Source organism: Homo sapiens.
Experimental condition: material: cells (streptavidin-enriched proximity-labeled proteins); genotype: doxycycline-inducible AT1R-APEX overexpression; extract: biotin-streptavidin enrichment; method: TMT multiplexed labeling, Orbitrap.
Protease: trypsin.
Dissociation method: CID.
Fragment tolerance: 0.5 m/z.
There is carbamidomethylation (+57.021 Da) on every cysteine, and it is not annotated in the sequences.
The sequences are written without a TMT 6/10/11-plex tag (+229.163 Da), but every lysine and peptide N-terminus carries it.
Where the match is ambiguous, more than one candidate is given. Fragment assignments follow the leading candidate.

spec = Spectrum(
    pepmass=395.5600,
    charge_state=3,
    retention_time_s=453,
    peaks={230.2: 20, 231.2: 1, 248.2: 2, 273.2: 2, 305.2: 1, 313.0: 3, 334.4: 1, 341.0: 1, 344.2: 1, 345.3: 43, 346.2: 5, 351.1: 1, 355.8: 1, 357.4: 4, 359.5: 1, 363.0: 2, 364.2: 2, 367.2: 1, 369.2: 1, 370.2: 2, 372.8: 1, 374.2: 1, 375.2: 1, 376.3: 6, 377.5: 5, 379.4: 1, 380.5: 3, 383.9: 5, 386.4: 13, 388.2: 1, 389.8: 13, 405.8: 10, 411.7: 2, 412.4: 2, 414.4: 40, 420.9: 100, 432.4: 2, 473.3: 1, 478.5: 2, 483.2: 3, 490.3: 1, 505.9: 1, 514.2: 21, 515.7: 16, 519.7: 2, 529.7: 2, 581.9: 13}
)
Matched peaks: {"y(3) or b(1)": 345.3, "y(8)^2 or b(6)^2": 420.9, "prec-H2O^3": 389.8}
Peptide: DLGPPMVAR (60%)
Neutral mass: 1183.658 Da